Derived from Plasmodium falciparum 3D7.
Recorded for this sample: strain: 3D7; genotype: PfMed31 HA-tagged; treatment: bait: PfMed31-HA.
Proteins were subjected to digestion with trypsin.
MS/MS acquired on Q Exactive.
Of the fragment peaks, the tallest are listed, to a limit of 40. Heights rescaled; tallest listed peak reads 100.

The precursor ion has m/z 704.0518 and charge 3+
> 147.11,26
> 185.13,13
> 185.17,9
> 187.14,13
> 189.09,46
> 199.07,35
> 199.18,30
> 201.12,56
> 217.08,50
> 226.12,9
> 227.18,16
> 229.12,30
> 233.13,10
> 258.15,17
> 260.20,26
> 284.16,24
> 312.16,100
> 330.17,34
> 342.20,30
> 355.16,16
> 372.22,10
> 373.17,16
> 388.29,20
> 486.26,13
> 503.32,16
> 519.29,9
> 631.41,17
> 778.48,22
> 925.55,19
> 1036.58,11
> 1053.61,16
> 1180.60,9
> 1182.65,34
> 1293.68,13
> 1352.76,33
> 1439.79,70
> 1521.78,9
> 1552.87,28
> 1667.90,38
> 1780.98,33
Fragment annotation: {"312.16": "b3-H2O", "1439.79": "y12", "201.12": "internal IS", "217.08": "b2", "189.09": "a2", "1667.90": "y14", "199.07": "b2-H2O", "330.17": "b3", "1182.65": "y9", "1780.98": "y15", "1352.76": "y11", "199.18": "internal IL-CO", "229.12": "internal LD", "342.20": "internal ILD", "1552.87": "y13", "147.11": "y1", "260.20": "y2", "778.48": "y6", "388.29": "y3", "925.55": "y7", "631.41": "y5", "258.15": "internal ISG", "1053.61": "y8", "503.32": "y4", "373.17": "internal DISG", "227.18": "internal IL", "1036.58": "y8-NH3", "372.22": "internal KDK", "519.29": "internal FKDK"}
Call: DTILDISGLEQFFKDKIK (confidence 99%)
Calculated mass: 2109.1358 Da
Explained intensity: 87%
Source protein: Large ribosomal subunit protein eL22 (PF3D7_0821700, Q8IB51)
Protein positions: 52-69
Protein's organism: Plasmodium falciparum
Neutral mass: 2109.134 Da